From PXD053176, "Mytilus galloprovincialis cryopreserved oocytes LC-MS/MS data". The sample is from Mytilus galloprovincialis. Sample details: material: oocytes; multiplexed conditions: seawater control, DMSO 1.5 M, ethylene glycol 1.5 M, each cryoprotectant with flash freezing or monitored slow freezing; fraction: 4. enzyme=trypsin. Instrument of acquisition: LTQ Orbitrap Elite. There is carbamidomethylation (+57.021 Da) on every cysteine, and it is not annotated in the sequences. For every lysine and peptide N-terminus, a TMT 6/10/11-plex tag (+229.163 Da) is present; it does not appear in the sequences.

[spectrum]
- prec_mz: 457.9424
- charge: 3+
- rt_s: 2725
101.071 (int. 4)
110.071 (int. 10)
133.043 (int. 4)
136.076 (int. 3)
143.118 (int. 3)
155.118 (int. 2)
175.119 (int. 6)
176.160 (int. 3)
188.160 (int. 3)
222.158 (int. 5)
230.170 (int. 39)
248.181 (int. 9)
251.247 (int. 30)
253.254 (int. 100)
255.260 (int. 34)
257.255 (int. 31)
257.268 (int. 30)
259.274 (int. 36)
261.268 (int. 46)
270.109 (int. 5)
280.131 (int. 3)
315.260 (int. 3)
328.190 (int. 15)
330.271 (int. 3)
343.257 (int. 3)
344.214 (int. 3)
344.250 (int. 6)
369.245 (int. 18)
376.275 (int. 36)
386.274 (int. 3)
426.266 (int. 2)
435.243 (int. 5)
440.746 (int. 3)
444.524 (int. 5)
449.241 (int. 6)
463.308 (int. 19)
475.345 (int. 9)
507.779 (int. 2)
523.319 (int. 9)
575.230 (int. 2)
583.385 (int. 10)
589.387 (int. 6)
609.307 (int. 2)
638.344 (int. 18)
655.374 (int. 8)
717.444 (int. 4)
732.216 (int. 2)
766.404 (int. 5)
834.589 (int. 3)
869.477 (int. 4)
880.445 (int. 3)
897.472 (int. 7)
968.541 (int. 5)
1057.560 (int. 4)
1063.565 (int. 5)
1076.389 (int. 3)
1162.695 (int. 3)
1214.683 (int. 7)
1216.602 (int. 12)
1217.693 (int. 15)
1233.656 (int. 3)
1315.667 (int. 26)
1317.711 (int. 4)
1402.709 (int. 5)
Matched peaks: imm. Q (101.071), whole tag (230.170), b4^2 (328.190), y1 (376.275), b1 (386.274), b6^2 (449.241), y2 (475.345), b3-NH3 (523.319), y3 (589.387), b4-NH3 (638.344), b4 (655.374), y4 (717.444), b5-NH3 (766.404), a6 (869.477), b6-NH3 (880.445), b6 (897.472), y7-H2O (968.541)
Peptide: RPGDQNVK [99%]
Formula: C53[13C]8H104N16[15N]2O17; Mass error: +1.3 ppm; Share of listed intensity explained: 25%; Bond coverage: 5 of 7; Protein's organism: Mytilus galloprovincialis